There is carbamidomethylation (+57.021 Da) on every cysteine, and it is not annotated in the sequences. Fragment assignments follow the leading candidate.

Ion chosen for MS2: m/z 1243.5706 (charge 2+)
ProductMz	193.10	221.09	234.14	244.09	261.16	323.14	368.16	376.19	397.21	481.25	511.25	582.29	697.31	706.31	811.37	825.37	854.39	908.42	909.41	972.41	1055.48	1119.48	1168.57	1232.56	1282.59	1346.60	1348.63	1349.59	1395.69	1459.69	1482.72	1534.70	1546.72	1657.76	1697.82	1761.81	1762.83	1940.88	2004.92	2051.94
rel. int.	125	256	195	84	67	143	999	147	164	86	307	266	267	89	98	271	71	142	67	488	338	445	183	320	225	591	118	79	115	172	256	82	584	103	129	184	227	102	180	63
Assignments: 234.14 (y2), 397.21 (y3), 511.25 (y4), 582.29 (y5), 697.31 (y6), 825.37 (y7), 972.41 (y8), 1119.48 (y9), 1232.56 (y10), 1346.60 (y11), 1459.69 (y12), 1546.72 (y13), 1761.81 (y15), 2004.92 (y17), 221.09 (b2), 368.16 (b3), 481.25 (b4), 811.37 (b7), 1055.48 (y9-CH4SO), 1168.57 (y10-CH4SO), 1395.69 (y12-CH4SO), 1482.72 (y13-CH4SO), 1657.76 (y14-NH3), 1697.82 (y15-CH4SO), 706.31 (b6-H2O), 193.10 (a2), 244.09 (internal-DQ), 261.16 (internal-FI), 376.19 (internal-FID)
What it could be:
#1 GYFIDQSQSLNLFM(ox)QDANYSK picked at isotope +1: 0.99
Calculated mass: 2484.1267 Da
Share of listed intensity explained: 85%
Observed mass: 2485.127 Da (M+1 peak)

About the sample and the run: The sample was prepared from Flavobacterium johnsoniae. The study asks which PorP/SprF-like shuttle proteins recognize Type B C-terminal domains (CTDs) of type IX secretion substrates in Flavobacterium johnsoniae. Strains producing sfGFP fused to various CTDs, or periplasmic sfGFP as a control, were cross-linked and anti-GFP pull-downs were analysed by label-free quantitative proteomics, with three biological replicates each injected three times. Recorded for this sample: strain: CJ1827 (streptomycin-resistant derivative of ATCC 17061); material: cell lysate; medium: Casitone Yeast Extract (CYE); extract: anti-GFP co-immunoprecipitation after DSSO cross-linking. Proteins were proteolysed with trypsin. MS/MS acquired on Q Exactive Plus. Multiply charged fragments may be listed at their singly charged m/z, since the data were charge-deconvoluted.